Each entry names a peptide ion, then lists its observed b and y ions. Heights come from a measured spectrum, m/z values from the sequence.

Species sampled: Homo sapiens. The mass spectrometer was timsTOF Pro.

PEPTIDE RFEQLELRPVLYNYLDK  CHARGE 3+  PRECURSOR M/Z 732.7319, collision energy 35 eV
375.224 = 54 [y3]
433.219 = 51 [b3]
536.799 = 61 [b8(2+)]
562.803 = 100 [y9(2+)]
634.859 = 84 [b10(2+)]
691.401 = 54 [b11(2+)]
697.396 = 91 [y11(2+)]
772.933 = 60 [b12(2+)]
803.405 = 87 [b6]
829.954 = 52 [b13(2+)]
882.488 = 69 [y14(2+)]
911.486 = 87 [b14(2+)]
968.028 = 54 [b15(2+)]
1025.542 = 76 [b16(2+)]
1124.599 = 49 [y9]
1169.643 = 38 [b9]

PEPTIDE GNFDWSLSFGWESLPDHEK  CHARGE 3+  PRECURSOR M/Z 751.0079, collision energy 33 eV
319.140 = 59 [b3]
413.209 = 34 [y7(2+)]
413.214 = 55 [y3]
434.167 = 75 [b4]
599.280 = 62 [y10(2+)]
620.246 = 31 [b5]
625.294 = 100 [y5]
707.278 = 32 [b6]
716.331 = 66 [y12(2+)]
738.378 = 34 [y6]
772.873 = 50 [y13(2+)]
816.389 = 46 [y14(2+)]
820.362 = 53 [b7]
825.410 = 68 [y7]
909.428 = 59 [y15(2+)]
954.453 = 25 [y8]
966.942 = 74 [y16(2+)]
1040.476 = 42 [y17(2+)]
1054.463 = 25 [b9]
1140.532 = 23 [y9]
1197.553 = 28 [y10]
1344.622 = 15 [y11]
1431.654 = 18 [y12]
1513.638 = 17 [b13]

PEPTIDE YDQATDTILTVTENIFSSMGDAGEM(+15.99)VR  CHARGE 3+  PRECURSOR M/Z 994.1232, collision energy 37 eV
421.223 = 47 [y3]
579.241 = 25 [b5]
607.287 = 56 [y5]
651.776 = 100 [y12(2+)]
678.324 = 11 [y6]
793.351 = 29 [y7]
795.316 = 26 [b7]
850.372 = 29 [y8]
880.385 = 63 [y16(2+)]
908.400 = 43 [b8]
929.919 = 48 [y17(2+)]
981.413 = 28 [y9]
1021.484 = 34 [b9]
1036.985 = 67 [y19(2+)]
1068.445 = 39 [y10]
1093.527 = 45 [y20(2+)]
1155.477 = 24 [y11]
1302.545 = 10 [y12]

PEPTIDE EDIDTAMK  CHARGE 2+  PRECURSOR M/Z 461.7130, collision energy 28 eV
278.153 = 33 [y2]
358.161 = 28 [b3]
450.238 = 49 [y4]
565.265 = 100 [y5]
678.349 = 36 [y6]
793.376 = 30 [y7]